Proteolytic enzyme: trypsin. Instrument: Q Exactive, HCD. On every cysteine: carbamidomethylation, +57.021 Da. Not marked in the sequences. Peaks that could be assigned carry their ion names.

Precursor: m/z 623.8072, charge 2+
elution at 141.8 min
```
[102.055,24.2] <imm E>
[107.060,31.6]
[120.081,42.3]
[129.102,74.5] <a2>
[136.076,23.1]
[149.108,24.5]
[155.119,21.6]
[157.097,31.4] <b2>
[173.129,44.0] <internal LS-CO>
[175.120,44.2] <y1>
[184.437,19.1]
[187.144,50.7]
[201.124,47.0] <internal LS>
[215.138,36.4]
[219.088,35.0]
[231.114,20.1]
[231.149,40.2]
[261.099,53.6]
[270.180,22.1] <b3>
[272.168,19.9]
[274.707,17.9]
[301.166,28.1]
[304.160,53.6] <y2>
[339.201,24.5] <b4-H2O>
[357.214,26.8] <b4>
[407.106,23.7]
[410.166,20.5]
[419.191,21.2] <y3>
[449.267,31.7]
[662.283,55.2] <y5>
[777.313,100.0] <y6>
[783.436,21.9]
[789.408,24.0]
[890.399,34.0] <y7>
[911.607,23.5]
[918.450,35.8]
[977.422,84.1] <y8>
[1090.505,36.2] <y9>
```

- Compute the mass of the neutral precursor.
  Using (m/z − 1.00728) × 2, the mass is 1245.600 Da.

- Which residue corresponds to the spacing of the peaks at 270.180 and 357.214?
  The peaks are 87.034 apart, matching serine (S) with residue mass 87.032.

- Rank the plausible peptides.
  GVLSIDGWDER [0.99]

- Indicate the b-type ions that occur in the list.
  b2, b3 and b4.

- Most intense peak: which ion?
  m/z 777.313 corresponds to y6, i.e. the last 6 residues (DGWDER), charge 1+.